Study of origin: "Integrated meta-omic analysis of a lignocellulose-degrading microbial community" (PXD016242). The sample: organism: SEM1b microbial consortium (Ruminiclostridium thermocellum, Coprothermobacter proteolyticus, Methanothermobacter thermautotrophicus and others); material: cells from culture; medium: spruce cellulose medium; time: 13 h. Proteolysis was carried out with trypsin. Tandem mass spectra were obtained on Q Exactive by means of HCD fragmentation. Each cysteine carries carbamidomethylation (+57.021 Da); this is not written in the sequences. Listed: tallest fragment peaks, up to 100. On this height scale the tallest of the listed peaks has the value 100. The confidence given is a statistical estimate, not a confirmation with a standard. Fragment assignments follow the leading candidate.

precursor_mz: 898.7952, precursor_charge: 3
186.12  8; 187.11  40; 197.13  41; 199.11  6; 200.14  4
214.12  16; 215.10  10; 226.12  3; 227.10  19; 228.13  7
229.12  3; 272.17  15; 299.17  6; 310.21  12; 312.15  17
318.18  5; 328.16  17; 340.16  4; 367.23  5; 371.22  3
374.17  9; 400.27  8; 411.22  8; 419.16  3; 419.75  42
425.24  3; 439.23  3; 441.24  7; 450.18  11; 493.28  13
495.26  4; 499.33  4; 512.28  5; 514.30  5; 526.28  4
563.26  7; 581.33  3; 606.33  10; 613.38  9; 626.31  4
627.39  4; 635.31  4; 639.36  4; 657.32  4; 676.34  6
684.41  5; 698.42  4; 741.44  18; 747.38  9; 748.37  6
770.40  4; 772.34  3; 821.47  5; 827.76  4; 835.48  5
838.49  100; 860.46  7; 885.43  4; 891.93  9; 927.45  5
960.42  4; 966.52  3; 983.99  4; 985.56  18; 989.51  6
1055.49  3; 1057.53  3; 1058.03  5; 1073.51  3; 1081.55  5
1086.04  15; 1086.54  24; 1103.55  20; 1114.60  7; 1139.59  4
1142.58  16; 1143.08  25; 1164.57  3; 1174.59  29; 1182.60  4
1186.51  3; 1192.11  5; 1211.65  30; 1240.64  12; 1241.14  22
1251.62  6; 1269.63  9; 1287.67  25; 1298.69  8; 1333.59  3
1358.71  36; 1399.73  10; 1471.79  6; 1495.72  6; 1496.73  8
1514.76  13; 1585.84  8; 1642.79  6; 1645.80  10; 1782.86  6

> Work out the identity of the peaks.
838.49: y8 | 419.75: y8^2 | 197.13: VP internal | 187.11: a2 | 1211.65: y11 | 1143.08: y21^2 isotope | 1086.54: y20^2 isotope | 1241.14: y23^2 isotope | 227.10: PE internal | 741.44: y7 | 985.56: y9 | 312.15: b3 | 1142.58: y21^2 | 214.12: NV internal | 1086.04: y20^2 | 272.17: y2 | 493.28: y9^2 | 1514.76: y14 | 1240.64: y23^2 | 310.21: PVI internal | 1645.80: y15 | 215.10: b2 | 1399.73: y13 | 606.33: y11^2 | 891.93: y16^2 | 613.38: y5 | 374.17: PEF internal | 400.27: y3 | 411.22: b4 | 1298.69: y12 | 186.12: NV-CO internal | 1114.60: y10 | 1251.62: b24-H2O^2 | 1782.86: y16 | 199.11: PE-CO internal | 1058.03: y19^2 isotope | 684.41: y6 | 318.18: IGF internal | 514.30: PVIGF internal | 927.45: y17^2 | 821.47: y8-NH3 | 367.23: PVIG internal | 1192.11: y22^2 | 499.33: y4 | 983.99: y18^2 | 340.16: PGAN internal | 627.39: PVIGFL internal | 439.23: PGANV internal | 371.22: y7^2 | 1057.53: y19^2 | 581.33: b6 | 226.12: PGA internal

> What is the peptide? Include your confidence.
DVPVIGFLAHMDTSPEFPGANVKPR, 99%